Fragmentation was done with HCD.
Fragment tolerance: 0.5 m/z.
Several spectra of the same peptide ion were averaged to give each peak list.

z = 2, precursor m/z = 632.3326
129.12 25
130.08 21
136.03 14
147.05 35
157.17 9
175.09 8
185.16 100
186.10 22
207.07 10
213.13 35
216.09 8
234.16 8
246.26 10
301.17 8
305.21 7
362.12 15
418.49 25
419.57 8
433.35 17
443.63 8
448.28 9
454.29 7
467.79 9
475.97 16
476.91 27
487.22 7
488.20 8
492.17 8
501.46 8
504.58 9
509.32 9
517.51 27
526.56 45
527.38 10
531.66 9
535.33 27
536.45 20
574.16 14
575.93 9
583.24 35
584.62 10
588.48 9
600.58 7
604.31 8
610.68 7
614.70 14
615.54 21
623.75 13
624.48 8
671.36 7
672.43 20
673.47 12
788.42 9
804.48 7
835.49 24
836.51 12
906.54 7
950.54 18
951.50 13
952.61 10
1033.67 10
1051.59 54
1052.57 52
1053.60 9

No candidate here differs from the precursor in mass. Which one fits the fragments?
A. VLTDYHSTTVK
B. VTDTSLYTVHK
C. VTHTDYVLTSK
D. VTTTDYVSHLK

Answer: A

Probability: 0.99
Matched peaks: 147.05 y1+; 246.26 y2+; 448.28 y4+; 535.33 y5+; 672.43 y6+; 835.49 y7+; 418.49 y7++; 950.54 y8+; 475.97 y8++; 1051.59 y9+; 526.56 y9++; 583.24 y10++; 213.13 b2+; 129.12 y1-H2O+; 185.16 a2+; 788.42 a7+; 136.03 immonium Y; 836.51 y7+ isotope; 951.50 y8+ isotope